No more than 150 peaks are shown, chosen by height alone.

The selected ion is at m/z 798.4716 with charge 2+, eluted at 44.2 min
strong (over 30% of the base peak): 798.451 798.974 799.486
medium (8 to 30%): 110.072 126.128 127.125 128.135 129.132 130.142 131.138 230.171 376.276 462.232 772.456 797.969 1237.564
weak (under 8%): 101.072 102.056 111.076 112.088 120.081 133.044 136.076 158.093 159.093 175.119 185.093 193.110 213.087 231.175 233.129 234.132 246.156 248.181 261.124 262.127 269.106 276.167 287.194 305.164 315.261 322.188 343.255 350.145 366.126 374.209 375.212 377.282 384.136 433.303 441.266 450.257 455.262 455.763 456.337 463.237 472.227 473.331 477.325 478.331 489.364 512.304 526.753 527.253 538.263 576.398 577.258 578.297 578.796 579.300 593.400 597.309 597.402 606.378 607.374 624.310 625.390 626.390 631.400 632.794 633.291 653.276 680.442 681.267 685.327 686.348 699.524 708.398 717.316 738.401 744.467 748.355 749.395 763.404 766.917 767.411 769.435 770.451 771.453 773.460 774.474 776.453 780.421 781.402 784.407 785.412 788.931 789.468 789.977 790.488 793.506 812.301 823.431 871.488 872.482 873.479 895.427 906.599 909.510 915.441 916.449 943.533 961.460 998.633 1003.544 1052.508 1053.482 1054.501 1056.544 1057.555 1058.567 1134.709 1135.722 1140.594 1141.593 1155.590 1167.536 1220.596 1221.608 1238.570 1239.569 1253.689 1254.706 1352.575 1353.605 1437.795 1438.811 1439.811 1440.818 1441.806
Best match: [+229.1629]-ILHSILLN[+0.9840]GETR
Estimated confidence: 99%
Also possible: nothing close
Mods: a TMT 6/10/11-plex tag on the N-terminus and deamidation on N8 | Molecular formula: C68[13C]4H123N18[15N]O21 | Error: +2.6 ppm | Bonds covered: 9 of 11 | Measured neutral mass: 1594.929 Da | Order taken from the database: S4-I5, G9-E10
Fragment annotation:
175.119: y(1) +R
276.167: y(2) +T
462.232: y(4) +GE
577.258: y(5) +N[+0.9840]
1003.544: y(9)
1140.594: y(10) +H
1253.689: y(11) +L
343.255: b(1) +[+229.1629]-I
456.337: b(2) +L
593.400: b(3) +H
793.506: b(5) +SI
906.599: b(6) +L
1134.709: b(8) +LN[+0.9840]
158.093: y(1)-NH3
315.261: a(1)
789.468: parent-H2O++
102.056: imm. E
110.072: imm. H
112.088: imm. R-NH3
230.171: cleaved tag
126.128: reporter
127.125: reporter
128.135: reporter
129.132: reporter
130.142: reporter
131.138: reporter
111.076: imm. H isotope
231.175: cleaved tag isotope
463.237: y(4) isotope
789.977: parent-H2O++ isotope
1135.722: b(8) isotope
1141.593: y(10) isotope

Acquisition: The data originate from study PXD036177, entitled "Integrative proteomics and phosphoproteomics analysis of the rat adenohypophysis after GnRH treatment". Sample source (organism): Rattus norvegicus. The sample: material: adenohypophysis; multiplexed conditions: negative control and GnRH (gonadorelin) treated. Peptides were produced with trypsin as the protease. Acquired on Q Exactive HF with HCD.